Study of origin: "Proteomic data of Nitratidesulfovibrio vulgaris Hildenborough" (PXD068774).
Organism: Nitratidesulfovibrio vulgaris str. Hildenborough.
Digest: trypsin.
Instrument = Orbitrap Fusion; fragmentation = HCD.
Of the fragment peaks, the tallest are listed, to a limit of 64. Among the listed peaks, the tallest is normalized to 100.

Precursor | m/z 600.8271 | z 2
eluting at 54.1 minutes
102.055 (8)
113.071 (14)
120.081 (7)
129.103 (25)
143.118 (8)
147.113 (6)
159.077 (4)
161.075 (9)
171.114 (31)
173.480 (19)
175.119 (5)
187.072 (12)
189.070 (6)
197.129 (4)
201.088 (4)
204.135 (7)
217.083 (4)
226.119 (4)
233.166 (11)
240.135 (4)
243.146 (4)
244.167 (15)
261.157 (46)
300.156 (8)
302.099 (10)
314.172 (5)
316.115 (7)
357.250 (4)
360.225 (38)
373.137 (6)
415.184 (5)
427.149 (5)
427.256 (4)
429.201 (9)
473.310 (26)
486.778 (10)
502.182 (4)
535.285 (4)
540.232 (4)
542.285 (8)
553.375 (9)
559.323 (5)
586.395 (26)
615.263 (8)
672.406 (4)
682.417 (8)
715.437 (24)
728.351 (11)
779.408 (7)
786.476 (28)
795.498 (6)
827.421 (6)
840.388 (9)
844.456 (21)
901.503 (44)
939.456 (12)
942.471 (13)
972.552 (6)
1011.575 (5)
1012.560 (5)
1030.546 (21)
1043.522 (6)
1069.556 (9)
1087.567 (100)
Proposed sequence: IGEDAELLVGGK, almost certain
Formula: C52H89N13O19
Monoisotopic mass: 1199.6398 Da
Backbone bonds with an ion: 11 of 11
Source protein: Phosphoenolpyruvate synthase (DVU_1833, Q72B07)
Species: Nitratidesulfovibrio vulgaris
Order not shown by the fragments: none
Ion assignments:
ion	m/z
y1	147.113
y2	204.135
y3	261.157
y4	360.225
y5	473.310
y6	586.395
y7	715.437
y8	786.476
y9	901.503
y10	1030.546
y11	1087.567
b2	171.114
b3	300.156
b4	415.184
b6	615.263
b7	728.351
y1-H2O	129.103
y3-H2O	243.146
y11-H2O	1069.556
y11-H2O 2+	535.285
a2	143.118
int. GE-CO	159.077
int. GE	187.072
int. AE	201.088
int. GED	302.099
int. AEL	314.172
int. EDA	316.115
int. GEDA	373.137
int. AELL	427.256
int. DAEL	429.201
Imm-E	102.055